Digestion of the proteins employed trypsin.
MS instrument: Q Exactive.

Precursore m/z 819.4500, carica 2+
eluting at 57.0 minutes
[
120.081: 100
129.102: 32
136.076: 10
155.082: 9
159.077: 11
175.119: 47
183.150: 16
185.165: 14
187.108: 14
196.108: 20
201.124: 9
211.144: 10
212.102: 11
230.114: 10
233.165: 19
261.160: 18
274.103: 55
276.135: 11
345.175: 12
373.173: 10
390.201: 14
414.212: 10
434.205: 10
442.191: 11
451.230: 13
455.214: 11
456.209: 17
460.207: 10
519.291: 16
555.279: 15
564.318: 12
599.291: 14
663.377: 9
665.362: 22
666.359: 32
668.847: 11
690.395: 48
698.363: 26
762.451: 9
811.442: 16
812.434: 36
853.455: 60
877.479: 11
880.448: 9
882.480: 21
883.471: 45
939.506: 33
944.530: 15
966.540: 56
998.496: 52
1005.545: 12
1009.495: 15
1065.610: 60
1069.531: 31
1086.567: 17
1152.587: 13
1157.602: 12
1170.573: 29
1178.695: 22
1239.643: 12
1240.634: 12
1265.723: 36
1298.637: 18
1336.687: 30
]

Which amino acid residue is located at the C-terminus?
Residue: arginine (R).

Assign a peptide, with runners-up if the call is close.
SADVSIVLYPLSAFR
Certainty: high

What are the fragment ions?
120.081 → immonium F
136.076 → immonium Y
159.077 → b2
175.119 → y1
274.103 → b3
345.175 → a4
373.173 → b4
442.191 → b5-H2O
460.207 → b5
555.279 → b6-H2O
690.395 → y6
853.455 → y7
966.540 → y8
1065.610 → y9
1178.695 → y10
1265.723 → y11

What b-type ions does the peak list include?
b2, b3, b4 and b5.

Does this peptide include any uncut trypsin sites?
Count: 0.